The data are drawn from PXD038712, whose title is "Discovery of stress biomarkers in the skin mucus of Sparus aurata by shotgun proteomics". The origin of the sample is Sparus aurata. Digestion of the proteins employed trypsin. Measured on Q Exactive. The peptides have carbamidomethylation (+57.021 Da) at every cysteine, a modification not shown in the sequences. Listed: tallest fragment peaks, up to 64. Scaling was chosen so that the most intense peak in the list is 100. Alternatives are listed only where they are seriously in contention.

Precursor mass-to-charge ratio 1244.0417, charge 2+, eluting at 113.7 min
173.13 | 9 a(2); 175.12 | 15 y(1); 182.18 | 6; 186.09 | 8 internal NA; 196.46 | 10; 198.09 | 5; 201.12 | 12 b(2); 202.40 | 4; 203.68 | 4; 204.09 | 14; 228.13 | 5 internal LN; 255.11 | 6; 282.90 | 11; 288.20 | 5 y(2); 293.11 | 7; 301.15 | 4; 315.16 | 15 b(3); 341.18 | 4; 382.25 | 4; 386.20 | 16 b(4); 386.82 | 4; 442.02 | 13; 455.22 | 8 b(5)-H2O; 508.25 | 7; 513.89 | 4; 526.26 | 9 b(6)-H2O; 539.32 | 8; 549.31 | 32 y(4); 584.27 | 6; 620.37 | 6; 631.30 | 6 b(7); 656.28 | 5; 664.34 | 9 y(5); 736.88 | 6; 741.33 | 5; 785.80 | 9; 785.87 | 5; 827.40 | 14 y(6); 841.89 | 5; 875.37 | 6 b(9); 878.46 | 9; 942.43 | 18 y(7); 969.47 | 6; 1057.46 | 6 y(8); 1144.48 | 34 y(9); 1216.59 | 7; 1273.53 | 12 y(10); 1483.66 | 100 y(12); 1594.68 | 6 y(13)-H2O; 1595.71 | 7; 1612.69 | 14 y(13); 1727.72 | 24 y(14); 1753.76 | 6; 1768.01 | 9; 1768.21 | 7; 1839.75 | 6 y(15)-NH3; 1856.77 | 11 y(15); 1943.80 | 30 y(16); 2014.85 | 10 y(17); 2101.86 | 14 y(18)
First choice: SLNASASEDEPLESDDYDNFIR
Conf.: 99%
Mods: none
Formula: C104H155N27O44
Theoretical neutral mass: 2486.0721 Da
Precursor mass error: -1.3 ppm
Intensity explained: 68%
Bonds covered: 18 of 21
Protein: Crystallin beta-gamma domain containing 1a (crybg1a, A0A671W128)
Position in protein: 1655-1676
Observed mass: 2486.069 Da